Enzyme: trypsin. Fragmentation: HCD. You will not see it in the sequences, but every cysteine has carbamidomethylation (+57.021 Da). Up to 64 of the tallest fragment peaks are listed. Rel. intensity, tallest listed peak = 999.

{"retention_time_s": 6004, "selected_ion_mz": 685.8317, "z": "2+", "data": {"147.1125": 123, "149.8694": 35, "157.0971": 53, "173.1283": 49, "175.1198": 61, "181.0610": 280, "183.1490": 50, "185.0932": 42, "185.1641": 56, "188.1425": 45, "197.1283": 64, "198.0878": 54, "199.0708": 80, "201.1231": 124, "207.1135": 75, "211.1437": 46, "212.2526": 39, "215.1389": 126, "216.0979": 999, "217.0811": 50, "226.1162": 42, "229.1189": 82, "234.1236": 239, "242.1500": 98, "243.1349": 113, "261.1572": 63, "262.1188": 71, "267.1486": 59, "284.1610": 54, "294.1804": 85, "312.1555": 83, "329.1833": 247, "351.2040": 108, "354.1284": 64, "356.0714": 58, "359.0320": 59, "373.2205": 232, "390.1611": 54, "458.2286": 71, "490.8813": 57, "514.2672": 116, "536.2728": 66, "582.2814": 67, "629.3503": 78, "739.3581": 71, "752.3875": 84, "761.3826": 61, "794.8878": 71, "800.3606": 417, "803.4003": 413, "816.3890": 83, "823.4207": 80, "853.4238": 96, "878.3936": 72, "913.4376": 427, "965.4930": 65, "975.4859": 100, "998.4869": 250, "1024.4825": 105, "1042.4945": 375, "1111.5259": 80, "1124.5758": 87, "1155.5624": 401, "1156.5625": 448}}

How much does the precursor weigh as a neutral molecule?
Take the m/z, subtract 1.00728, multiply what remains by 2, and you get 1369.649 Da.

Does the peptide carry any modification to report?
Negative.

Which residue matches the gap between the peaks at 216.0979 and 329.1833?
With a residue mass of 113.0841, leucine or isoleucine (L/I) matches the gap of 113.0854.

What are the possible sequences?
SQLELDGNYGFK - 0.99

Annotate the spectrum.
y1 (147.1125) | b2-H2O (198.0878) | b2-NH3 (199.0708) | internal-LD-CO (201.1231) | internal-LE-CO (215.1389) | b2 (216.0979) | internal-LD (229.1189) | internal-QL (242.1500) | internal-LE (243.1349) | y2 (294.1804) | b3-NH3 (312.1555) | b3 (329.1833) | y3 (351.2040) | b4 (458.2286) | y4 (514.2672) | y7 (800.3606) | y8 (913.4376) | y9-H2O (1024.4825) | y9 (1042.4945) | y10 (1155.5624) | y10 M+1 (1156.5625)

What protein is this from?
Translocation/assembly module TamB (B9G79_06800, A0A1Z3N775, Bdellovibrio bacteriovorus), residues 347 to 358.

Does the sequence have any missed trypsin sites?
No missed cleavages.